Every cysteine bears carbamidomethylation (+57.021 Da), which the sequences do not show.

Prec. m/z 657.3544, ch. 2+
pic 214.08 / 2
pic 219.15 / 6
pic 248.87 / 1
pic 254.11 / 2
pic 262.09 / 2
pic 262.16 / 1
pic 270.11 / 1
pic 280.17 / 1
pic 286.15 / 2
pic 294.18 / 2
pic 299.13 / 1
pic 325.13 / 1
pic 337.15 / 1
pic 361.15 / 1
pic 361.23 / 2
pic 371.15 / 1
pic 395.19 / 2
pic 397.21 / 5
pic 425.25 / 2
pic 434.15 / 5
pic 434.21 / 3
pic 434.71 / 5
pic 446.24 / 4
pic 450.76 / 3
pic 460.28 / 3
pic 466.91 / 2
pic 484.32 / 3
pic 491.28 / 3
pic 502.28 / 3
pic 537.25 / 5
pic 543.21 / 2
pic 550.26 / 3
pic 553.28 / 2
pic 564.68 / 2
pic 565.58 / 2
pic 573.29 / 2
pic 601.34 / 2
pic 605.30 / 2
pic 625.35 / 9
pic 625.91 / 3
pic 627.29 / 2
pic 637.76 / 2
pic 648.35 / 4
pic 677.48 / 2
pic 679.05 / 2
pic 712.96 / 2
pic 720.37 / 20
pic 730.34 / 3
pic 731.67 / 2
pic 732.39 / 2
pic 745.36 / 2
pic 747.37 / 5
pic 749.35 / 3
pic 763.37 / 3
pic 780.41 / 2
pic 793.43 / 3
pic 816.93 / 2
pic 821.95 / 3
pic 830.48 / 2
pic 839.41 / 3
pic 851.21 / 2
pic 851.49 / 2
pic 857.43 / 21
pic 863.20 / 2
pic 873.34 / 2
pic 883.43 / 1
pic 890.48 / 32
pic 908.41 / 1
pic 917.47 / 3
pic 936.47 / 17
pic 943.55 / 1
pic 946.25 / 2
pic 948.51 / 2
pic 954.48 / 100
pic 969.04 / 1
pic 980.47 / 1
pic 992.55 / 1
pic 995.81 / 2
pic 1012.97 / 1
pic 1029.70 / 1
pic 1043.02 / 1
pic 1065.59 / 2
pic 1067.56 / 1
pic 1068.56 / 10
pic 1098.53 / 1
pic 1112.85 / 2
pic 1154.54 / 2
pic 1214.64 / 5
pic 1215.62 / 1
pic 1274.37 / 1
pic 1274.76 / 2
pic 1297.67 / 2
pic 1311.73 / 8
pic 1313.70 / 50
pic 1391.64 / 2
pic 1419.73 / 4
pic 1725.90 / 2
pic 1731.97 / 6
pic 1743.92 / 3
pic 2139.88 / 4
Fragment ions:
550.26,y4
625.35,parent-CH4SO^2
648.35,parent-H2O^2
720.37,y6
793.43,y7-CH4SO
857.43,y7
890.48,y8-CH4SO
936.47,y8-H2O
954.48,y8
1067.56,y9
1214.64,y10
1313.70,parent
Proposed peptides: {"VFIPHGLIM(+15.99)DR": "firm, 99%"}
Modified residues: oxidation on M9 | Molecular formula: C60H96N16O15S | Theoretical neutral mass: 1312.6962 Da | Explained intensity: 56% | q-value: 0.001 | Protein match: Hypoxanthine-guanine phosphoribosyltransferase (Hprt1, P00493) | Residues: 35-45 | Taxon: Mus musculus | Precursor neutral mass: 1312.694 Da

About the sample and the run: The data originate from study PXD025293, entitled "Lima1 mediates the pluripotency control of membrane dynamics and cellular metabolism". This one is from Mus musculus. enzyme=trypsin. The measurements were made on timsTOF Pro. The software merged each recognised isotope cluster into one peak at charge 1.